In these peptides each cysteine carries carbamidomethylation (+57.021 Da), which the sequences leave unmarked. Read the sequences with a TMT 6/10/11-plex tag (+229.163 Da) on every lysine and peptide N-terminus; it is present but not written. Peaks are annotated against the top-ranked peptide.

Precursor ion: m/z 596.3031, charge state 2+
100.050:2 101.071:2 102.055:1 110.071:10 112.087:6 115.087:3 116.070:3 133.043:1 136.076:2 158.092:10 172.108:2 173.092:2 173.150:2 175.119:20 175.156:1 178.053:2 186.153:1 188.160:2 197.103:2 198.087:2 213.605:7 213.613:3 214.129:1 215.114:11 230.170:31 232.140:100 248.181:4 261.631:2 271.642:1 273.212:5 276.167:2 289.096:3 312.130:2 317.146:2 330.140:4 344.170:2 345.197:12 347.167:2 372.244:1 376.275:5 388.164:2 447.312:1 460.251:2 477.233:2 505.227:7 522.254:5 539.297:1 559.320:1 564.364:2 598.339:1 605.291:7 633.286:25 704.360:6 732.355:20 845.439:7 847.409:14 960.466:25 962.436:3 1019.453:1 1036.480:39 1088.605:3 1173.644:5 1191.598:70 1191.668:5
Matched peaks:
175.119,y1 +R
232.140,y2 +G
347.167,y3 +D
460.251,y4 +I
559.320,y5 +V
847.409,y7 +CQ
345.197,b1 +D
505.227,b2 +C
633.286,b3 +Q
732.355,b4 +V
845.439,b5 +I
960.466,b6 +D
158.092,y1-NH3
214.129,y2-H2O
215.114,y2-NH3
330.140,y3-NH3
477.233,a2
605.291,a3
704.360,a4
1191.598,parent
289.096,internal-CQ
388.164,internal-CQV
101.071,imm(Q)
112.087,imm(R-NH3)
133.043,imm(C(cam))
230.170,intact tag
Ranking:
1. DCQVIDGR | 99%
Mods: only the fixed ones | Formula: C45[13C]4H83N14[15N]O17S | Calculated monoisotopic mass: 1190.5917 Da | Bond coverage: 7 of 7 | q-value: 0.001 | Organism: Homo sapiens | Measured neutral mass: 1190.592 Da

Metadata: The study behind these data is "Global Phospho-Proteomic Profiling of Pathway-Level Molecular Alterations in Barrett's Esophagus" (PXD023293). Biological source: Homo sapiens. Sample details: material: esophageal biopsy; multiplexed: Barrett's esophagus, paired adjacent normal and non-Barrett's control biopsies. Digest: trypsin. Mass spectrometer: Q Exactive HF-X. Multiply charged fragments may be listed at their singly charged m/z, since the data were charge-deconvoluted.